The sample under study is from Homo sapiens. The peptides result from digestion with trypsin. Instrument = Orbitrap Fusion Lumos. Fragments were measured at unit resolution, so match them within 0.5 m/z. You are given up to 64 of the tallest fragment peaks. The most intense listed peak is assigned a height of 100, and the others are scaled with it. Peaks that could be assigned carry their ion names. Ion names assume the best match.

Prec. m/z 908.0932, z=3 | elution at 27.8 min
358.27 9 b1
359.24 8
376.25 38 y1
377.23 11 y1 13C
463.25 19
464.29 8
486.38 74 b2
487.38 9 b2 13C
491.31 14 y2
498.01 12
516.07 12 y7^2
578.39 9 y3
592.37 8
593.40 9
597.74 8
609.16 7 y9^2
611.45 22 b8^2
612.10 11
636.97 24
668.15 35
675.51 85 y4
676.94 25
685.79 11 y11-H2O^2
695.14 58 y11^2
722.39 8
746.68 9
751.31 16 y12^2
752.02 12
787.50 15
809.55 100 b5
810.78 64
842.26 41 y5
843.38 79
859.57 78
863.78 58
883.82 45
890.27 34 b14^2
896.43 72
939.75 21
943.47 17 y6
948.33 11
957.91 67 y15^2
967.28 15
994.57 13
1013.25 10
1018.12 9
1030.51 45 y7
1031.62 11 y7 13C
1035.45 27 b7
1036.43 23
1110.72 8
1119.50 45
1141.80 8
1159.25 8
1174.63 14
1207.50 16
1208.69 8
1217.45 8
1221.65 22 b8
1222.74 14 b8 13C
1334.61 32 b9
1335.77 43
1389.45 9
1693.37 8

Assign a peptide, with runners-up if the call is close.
{"(tmt)-QQPPEPEWIGDGESTS(ph)PSDK(tmt)": "95%"}